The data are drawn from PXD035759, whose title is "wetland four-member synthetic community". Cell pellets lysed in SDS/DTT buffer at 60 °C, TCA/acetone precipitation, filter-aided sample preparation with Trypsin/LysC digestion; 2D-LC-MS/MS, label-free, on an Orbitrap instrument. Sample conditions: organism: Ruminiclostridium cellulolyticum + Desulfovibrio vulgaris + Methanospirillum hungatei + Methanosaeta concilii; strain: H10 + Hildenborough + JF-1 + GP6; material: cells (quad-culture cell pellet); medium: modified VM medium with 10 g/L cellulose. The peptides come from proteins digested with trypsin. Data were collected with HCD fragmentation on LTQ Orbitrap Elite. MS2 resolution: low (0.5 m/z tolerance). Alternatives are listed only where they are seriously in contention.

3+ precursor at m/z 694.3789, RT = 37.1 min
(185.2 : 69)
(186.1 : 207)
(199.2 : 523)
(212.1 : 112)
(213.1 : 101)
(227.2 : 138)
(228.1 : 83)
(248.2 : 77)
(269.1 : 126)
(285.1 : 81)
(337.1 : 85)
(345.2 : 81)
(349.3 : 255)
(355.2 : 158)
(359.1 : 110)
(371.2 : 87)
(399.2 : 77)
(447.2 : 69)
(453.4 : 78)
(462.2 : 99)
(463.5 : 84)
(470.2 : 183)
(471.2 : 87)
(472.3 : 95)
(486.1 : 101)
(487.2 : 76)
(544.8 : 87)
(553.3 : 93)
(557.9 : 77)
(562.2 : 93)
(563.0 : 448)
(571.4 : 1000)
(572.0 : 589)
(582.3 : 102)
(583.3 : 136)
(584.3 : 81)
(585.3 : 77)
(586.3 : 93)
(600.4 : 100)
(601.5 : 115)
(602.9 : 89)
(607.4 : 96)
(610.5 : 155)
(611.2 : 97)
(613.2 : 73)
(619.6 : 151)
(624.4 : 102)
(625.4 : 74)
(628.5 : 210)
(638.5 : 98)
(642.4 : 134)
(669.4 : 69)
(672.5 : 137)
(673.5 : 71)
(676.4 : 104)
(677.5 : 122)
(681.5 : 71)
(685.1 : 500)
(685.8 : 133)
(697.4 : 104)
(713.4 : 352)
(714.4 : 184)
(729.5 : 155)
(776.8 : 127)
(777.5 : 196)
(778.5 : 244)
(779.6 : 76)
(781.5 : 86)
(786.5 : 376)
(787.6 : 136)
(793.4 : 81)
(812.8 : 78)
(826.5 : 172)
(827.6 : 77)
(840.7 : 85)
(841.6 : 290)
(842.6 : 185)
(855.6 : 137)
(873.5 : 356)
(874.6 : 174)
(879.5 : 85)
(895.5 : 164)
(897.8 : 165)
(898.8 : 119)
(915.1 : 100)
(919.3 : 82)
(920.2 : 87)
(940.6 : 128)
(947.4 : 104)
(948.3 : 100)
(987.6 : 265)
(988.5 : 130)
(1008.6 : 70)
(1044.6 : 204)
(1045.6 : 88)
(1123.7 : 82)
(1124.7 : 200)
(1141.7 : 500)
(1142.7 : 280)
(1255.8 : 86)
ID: LIQTDAAINPGNSGGPLLTTK
Conf.: very high
PTMs: none | Formula: C90H153N25O31 | Calculated monoisotopic mass: 2080.1164 Da | Precursor mass error: -0.8 ppm | Intensity explained: 47% | Backbone bonds with an ion: 15 of 20 | Precursor neutral mass: 2080.115 Da | Stretches of unproven order: T4-A6, P16-L17, T20-K21
Peak annotations:
a2+	199.2
b2+	227.2
y2+	248.2
y3+	349.3
b3+	355.2
y4+	462.2
b5-H2O+	553.3
b5+ or y12++	571.4
b6-H2O+	624.4
y13++	628.5
b6+	642.4
y6+	672.5
y6+ 13C	673.5
y14++	685.1
b7+	713.4
b7+ 13C	714.4
y7+	729.5
y8+	786.5
y8+ 13C	787.6
b8+	826.5
b8+ 13C	827.6
y9+	873.5
y9+ 13C	874.6
b9+	940.6
y10+	987.6
y10+ 13C	988.5
y11+	1044.6
y11+ 13C	1045.6
y12-NH3+	1124.7
y12+	1141.7
y12+ 13C	1142.7
y13+	1255.8